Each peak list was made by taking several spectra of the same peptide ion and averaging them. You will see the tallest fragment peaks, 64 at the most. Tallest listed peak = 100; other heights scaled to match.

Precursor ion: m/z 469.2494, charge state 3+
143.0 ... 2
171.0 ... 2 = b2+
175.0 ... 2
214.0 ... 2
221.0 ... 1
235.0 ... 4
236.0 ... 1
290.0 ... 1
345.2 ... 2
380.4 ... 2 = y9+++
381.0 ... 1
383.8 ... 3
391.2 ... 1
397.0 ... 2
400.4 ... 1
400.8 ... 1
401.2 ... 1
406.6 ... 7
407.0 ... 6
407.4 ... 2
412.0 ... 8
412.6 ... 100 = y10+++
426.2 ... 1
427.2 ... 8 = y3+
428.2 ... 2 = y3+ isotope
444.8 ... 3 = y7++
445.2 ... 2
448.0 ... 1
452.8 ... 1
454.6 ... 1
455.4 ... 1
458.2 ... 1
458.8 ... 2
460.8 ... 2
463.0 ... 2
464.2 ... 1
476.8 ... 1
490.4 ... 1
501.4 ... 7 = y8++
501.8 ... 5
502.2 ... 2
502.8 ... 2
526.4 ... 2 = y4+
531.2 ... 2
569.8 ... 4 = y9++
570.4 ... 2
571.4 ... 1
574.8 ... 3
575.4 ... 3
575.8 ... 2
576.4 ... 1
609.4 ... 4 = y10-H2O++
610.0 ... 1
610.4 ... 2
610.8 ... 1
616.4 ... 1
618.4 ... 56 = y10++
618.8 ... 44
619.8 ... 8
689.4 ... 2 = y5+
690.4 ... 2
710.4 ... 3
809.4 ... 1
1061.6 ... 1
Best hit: GIPHLAQYVHDR
Confidence: 99%
Elemental formula: C63H96N20O17; Calculated monoisotopic mass: 1404.7262 Da; Order not shown by the fragments: G1-I2, A6-Q7, H10-R12

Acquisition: Organism: Danio rerio. How were the ions fragmented? By CID. Fragments were measured at unit resolution, so match them within 0.5 m/z.